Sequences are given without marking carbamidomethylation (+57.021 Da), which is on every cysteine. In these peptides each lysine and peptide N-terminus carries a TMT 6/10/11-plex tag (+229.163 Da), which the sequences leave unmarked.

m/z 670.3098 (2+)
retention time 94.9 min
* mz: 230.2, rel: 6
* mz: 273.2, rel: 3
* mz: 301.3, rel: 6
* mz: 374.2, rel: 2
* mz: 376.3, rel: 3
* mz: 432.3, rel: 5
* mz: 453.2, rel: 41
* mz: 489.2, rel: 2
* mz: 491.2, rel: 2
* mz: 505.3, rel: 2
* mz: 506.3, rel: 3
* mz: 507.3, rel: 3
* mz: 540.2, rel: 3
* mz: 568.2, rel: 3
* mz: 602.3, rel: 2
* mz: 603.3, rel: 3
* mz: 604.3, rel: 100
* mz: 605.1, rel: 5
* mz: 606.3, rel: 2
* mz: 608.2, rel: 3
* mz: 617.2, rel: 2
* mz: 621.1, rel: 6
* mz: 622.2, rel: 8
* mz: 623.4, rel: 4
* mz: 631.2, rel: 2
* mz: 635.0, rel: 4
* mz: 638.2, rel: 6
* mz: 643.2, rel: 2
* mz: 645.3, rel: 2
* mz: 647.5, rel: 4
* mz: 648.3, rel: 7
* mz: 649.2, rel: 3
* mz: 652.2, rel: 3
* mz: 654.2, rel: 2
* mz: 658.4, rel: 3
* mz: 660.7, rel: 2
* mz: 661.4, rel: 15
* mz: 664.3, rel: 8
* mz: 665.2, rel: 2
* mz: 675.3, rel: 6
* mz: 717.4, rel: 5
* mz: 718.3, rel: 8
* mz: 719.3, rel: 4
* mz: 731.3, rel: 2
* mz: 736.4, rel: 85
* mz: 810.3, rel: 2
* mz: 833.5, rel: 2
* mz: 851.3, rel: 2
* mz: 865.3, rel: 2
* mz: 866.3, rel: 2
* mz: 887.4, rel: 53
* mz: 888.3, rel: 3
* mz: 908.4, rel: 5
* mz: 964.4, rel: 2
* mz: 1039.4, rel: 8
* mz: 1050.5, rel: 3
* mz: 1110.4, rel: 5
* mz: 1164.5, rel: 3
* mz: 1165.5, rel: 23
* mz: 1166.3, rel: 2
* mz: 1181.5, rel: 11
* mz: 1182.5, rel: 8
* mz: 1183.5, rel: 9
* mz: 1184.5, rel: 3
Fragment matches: y3 +YDR = 453.2; y4 +D = 568.2; y6 +AP = 736.4; y8 +GD = 908.4; y9 +M = 1039.4; b1 +A = 301.3; b2 +M = 432.3; b3 +G = 489.2; b4 +D = 604.3; b5 +A = 675.3; b7 +PD = 887.4; b8 +Y = 1050.5; b9 +D = 1165.5; y5-NH3 = 648.3; y6-H2O = 718.3; prec-H2O^2+ = 661.4; y5-NH3 isotope = 649.2; b7 isotope = 888.3
Plausible peptides:
1) AMGDAPDYDR (0.99)
Molecular formula: C53[13C]4H87N14[15N]O20S
Calculated mass: 1338.6077 Da
Precursor mass error: -2.0 ppm
Matched intensity: 69%
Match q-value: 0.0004
Neutral mass: 1338.605 Da
Order not shown by the fragments: none

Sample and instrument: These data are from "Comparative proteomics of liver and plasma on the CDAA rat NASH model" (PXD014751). The sample derives from Rattus norvegicus. Experimental condition: strain: Han Wistar (RjHan:WI); time: 12 weeks on diet; diet: CDAA and CSAA animals mixed in one TMT plex. Enzymatic digestion was performed using trypsin. Fragment spectra were generated by CID and measured on Orbitrap Fusion Lumos. Fragment tolerance: 0.5 m/z.